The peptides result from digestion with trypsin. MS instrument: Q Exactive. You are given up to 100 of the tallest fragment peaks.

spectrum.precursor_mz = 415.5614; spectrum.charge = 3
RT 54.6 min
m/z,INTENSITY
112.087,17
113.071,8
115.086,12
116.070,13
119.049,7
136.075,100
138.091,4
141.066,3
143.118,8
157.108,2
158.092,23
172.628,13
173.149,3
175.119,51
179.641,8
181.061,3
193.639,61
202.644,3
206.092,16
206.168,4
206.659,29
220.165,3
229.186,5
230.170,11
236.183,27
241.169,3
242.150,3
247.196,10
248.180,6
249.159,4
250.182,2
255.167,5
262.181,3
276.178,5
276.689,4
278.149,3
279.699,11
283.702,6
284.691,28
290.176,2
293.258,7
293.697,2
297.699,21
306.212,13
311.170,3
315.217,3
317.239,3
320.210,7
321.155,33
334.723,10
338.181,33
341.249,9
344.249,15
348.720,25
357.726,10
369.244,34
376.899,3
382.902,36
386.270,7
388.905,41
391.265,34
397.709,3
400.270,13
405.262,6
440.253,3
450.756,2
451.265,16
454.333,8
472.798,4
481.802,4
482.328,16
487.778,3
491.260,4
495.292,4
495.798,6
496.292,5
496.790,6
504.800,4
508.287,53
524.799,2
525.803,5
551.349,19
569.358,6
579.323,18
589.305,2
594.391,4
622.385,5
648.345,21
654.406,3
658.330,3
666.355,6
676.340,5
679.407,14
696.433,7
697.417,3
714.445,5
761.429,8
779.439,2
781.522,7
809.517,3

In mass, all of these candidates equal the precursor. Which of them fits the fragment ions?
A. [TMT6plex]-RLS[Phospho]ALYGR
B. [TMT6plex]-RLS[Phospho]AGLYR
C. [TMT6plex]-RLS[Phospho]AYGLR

[TMT6plex]-RLS[Phospho]AGLYR, choice B.

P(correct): 99%
Annotated peaks:
175.119  y1
338.181  y2
451.265  y3
508.287  y4
579.323  y5
386.270  b1
193.639  b1++
250.182  b2++
666.355  b3
397.709  b5++
157.108  y1-H2O
158.092  y1-NH3
321.155  y2-NH3
491.260  y4-NH3
761.429  y7-H3PO4
482.328  b2-NH3
648.345  b3-H2O
284.691  b3-H3PO4++
320.210  b4-H3PO4++
696.433  b5-H3PO4
348.720  b5-H3PO4++
809.517  b6-H3PO4
405.262  b6-H3PO4++
382.902  p-H3PO4+++
242.150  internal AGL
112.087  Imm-R-NH3
136.075  Imm-Y
230.170  cleaved tag